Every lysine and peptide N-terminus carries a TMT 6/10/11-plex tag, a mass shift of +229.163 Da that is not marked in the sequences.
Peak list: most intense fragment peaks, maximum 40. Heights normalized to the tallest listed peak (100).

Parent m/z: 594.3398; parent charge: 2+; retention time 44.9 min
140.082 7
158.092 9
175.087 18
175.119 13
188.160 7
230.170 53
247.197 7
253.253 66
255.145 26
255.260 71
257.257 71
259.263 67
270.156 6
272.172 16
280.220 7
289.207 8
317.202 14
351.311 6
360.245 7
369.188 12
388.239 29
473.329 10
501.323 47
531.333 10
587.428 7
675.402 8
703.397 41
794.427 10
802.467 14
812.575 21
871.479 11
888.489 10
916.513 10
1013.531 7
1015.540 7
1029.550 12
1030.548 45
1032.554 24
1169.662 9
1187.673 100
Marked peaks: 175.119: y1 +R | 272.172: y2 +P | 871.479: y7 | 317.202: b1 +S | 388.239: b2 +A | 501.323: b3 +L | 703.397: b4 +W(ox) | 802.467: b5 +V | 916.513: b6 +N | 158.092: y1-NH3 | 255.145: y2-NH3 | 369.188: y3-NH3 | 289.207: a1 | 360.245: a2 | 473.329: a3 | 675.402: a4 | 1187.673: p | 230.170: tag ion
Best candidate: SALW(ox)VNPR
Assignment confidence: 90%
Mods: oxidation on W4; Formula: C51[13C]4H87N14[15N]O14; Cleavages seen: 7 of 7; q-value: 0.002; Source protein: Oil body-associated protein 2A (KIW84_015179, A0A9D5BQ22); Protein positions: 126-133; Order not shown by the fragments: none

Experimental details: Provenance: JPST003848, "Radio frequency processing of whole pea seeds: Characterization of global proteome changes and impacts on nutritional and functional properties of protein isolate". The sample under study is from Lathyrus oleraceus subsp. oleraceus. The peptides come from proteins digested with trypsin. For these measurements the instrument was Q Exactive.